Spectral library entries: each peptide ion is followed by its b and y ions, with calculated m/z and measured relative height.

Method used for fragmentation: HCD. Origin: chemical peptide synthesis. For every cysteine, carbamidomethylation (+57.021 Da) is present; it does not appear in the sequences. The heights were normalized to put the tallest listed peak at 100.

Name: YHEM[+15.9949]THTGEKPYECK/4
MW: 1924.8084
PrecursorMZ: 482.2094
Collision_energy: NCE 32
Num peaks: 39
147.113 16 y1
301.130 100 b2
307.143 65 y2
348.655 99 y5 2+
368.147 1 b9 3+
408.161 9 b6 2+
412.702 7 y6 2+
416.861 11 y10 3+
430.172 16 b3
436.186 23 y3
443.196 5 b11 3+
450.543 5 y11 3+
458.685 5 b7 2+
477.223 4 y7 2+
487.195 9 b8 2+
497.550 3 b12 3+
499.555 5 y12 3+
505.734 26 y8 2+
540.565 5 b13 3+
542.569 15 y13 3+
551.717 14 b9 2+
556.258 69 y9 2+
577.208 3 b4
588.256 45 y14 3+
593.908 6 b14 3+
599.249 53 y4
615.764 14 b10 2+
624.788 9 y10 2+
664.290 2 b11 2+
675.311 11 y11 2+
696.302 87 y5
748.829 3 y12 2+
810.343 2 b13 2+
813.350 2 y13 2+
824.397 5 y6
953.440 1 y7
1010.461 5 y8
1102.426 1 b9
1111.509 4 y9

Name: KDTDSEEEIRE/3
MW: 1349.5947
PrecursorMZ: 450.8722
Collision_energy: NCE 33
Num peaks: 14
148.060 8 y1
209.126 1 y3 2+
244.129 18 b2
304.162 58 y2
345.177 15 b3
417.246 100 y3
460.204 42 b4
546.288 98 y4
547.236 21 b5
602.278 1 b10 2+
675.331 80 y5
804.373 4 y6
805.321 8 b7
934.364 3 b8

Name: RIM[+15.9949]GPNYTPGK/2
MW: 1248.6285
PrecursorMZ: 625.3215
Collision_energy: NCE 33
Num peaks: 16
147.113 17 y1
204.134 25 y2
270.192 1 b2
301.187 100 y3
343.176 2 b6 2+
402.235 7 y4
417.228 5 b3
424.708 7 b7 2+
474.249 4 b4
475.232 3 b8 2+
571.302 4 b5
685.345 23 b6
833.415 1 y8
848.408 15 b7
949.456 43 b8
1103.530 3 b10

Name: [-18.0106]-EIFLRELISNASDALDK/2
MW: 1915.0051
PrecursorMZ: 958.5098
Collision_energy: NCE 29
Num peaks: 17
147.113 77 y1
262.140 81 y2
375.224 34 y3
446.261 100 y4
561.288 22 y5
648.320 42 y6
719.357 21 y7
883.504 40 b7
920.432 36 y9
996.588 77 b8
1033.516 24 y10
1197.663 41 b10
1268.700 34 b11
1470.759 73 b13
1541.796 47 b14
1654.880 34 b15
1769.907 61 b16

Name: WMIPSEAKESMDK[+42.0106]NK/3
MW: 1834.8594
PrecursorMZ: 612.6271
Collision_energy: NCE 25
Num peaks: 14
147.113 1 y1
318.127 25 b2
431.211 5 b3
511.253 1 y8 2+
546.288 2 y4
546.771 2 y9 2+
611.293 1 y10 2+
654.809 3 y11 2+
703.335 100 y12 2+
759.877 58 y13 2+
764.361 3 y6
825.397 20 y14 2+
893.403 3 y7
1092.535 1 y9

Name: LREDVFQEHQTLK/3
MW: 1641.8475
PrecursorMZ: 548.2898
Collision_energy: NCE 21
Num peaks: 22
147.113 46 y1
260.197 5 y2
313.685 35 y5 2+
380.703 7 b6 2+
442.235 14 y7 2+
444.732 21 b7 2+
489.303 18 y4
509.254 10 b8 2+
514.262 60 b4
515.769 20 y8 2+
565.304 100 y9 2+
577.783 38 b9 2+
613.330 49 b5
626.362 35 y5
641.812 24 b10 2+
692.336 45 b11 2+
748.878 98 b12 2+
755.405 41 y6
760.399 34 b6
883.463 24 y7
888.457 6 b7
1017.500 8 b8

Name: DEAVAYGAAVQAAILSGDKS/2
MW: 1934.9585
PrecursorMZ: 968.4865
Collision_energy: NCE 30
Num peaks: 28
234.145 4 y2
245.077 44 b2
316.114 100 b3
349.172 2 y3
406.193 9 y4
415.182 34 b4
486.219 24 b5
493.225 25 y5
606.309 25 y6
649.283 5 b6
706.304 4 b7
719.393 12 y7
777.341 7 b8
790.430 11 y8
846.452 1 y18 2+
848.378 8 b9
861.468 15 y9
947.447 3 b10
989.526 17 y10
1088.595 17 y11
1146.543 2 b12
1159.632 20 y12
1217.580 2 b13
1230.669 11 y13
1287.690 43 y14
1450.754 24 y15
1521.791 21 y16
1620.859 1 y17

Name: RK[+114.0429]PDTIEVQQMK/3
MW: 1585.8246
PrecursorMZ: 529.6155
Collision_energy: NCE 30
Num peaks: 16
147.113 27 y1
278.153 8 y2
317.173 4 y5 2+
356.690 14 b5 2+
406.212 11 y3
413.233 8 b6 2+
477.754 8 b7 2+
534.270 21 y4
611.326 20 b4
633.339 49 y5
655.347 7 b10 2+
712.374 56 b5
762.381 100 y6
825.458 16 b6
875.466 10 y7
954.500 9 b7

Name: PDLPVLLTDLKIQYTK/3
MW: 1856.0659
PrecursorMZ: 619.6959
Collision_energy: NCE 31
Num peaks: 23
147.113 30 y1
213.087 98 b2
248.160 12 y2
326.171 39 b3
411.224 8 y3
447.276 17 y7 2+
522.292 15 b5
539.282 8 y4
603.361 8 b11 2+
611.856 15 y10 2+
635.376 21 b6
652.366 14 y5
659.903 6 b12 2+
668.398 22 y11 2+
717.932 12 y12 2+
766.458 100 y13 2+
780.461 10 y6
823.000 20 y14 2+
880.514 19 y15 2+
1008.572 13 y8
1109.620 25 y9
1222.704 14 y10
1335.788 6 y11

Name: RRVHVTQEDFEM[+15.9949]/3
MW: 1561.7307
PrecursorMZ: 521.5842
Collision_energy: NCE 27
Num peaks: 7
166.053 36 y1
295.096 4 y2
439.259 3 b7 2+
503.781 5 b8 2+
561.294 83 b9 2+
634.828 42 b10 2+
699.350 100 b11 2+

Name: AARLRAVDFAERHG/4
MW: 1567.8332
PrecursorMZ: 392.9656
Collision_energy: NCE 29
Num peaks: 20
185.103 3 y3 2+
213.098 4 y2
249.625 2 y4 2+
284.688 3 b5 2+
285.143 3 y5 2+
320.206 1 b6 2+
358.677 10 y6 2+
369.199 7 y3
369.740 3 b7 2+
424.227 1 y11 3+
427.254 100 b8 2+
452.921 12 b12 3+
498.242 21 y4
498.608 1 b13 3+
500.788 22 b9 2+
536.307 6 b10 2+
569.279 11 y5
600.828 3 b11 2+
678.878 1 b12 2+
716.347 1 y6